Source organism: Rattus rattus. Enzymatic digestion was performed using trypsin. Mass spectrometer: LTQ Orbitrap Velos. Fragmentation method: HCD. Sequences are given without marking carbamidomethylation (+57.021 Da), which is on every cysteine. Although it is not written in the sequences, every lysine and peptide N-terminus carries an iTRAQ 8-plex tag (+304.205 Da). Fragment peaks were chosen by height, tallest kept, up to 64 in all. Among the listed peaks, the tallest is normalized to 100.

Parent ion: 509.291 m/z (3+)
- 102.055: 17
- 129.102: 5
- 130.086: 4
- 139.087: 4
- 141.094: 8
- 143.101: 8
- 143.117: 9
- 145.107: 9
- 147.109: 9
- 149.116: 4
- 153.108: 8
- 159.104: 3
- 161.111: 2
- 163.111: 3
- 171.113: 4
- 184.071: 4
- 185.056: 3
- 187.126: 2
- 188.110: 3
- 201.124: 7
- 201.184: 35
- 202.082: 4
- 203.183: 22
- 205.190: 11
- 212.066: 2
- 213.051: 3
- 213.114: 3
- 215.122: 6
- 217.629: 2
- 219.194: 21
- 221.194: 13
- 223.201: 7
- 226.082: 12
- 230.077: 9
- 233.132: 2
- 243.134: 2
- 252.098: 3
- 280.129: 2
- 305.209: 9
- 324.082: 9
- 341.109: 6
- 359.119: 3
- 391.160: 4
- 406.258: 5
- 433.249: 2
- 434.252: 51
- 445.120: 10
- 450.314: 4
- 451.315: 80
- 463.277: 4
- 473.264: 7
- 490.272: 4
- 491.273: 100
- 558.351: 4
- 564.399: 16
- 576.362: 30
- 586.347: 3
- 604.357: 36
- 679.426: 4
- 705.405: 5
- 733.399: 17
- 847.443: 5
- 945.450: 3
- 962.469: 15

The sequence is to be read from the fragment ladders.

Neutral precursor mass: 1524.851 Da, from m/z 509.291 at charge 3+.

y ions read from the C-terminal end; the starting point is water plus a proton (19.018):
y1 451.315: +432.297 = K(+304.21)
y2 564.399: +113.084 = L/I
y3 679.426: +115.027 = D
Subtract the last y ion from the whole peptide (MH+): 846.43 = an unread stretch

b series from the N-terminal end, starting value H+ (1.007):
b1 434.252: +433.245 = E with the terminal +304.21
b2 491.273: +57.021 = G
b3 604.357: +113.084 = L/I
b4 733.399: +129.042 = E
b5 847.443: +114.044 = N
b6 962.469: +115.026 = D
Gap between the last b ion and the whole peptide (MH+, less water): 545.38 = possibly K(+304.21) + L/I

The spectrum matches EGLENDLK, whose calculated mass is 1524.861 Da. These steps cannot tell L from I.

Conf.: 0.99
Marked peaks: 451.315 y1; 564.399 y2; 679.426 y3; 434.252 b1; 491.273 b2; 604.357 b3; 733.399 b4; 847.443 b5; 962.469 b6; 473.264 b2-H2O; 586.347 b3-H2O; 406.258 a1; 463.277 a2; 576.362 a3; 705.405 a4; 143.117 internal GL-CO; 171.113 internal GL; 202.082 internal ND-CO; 230.077 internal ND; 243.134 internal LE; 341.109 internal END-H2O; 359.119 internal END; 102.055 E immonium; 305.209 whole tag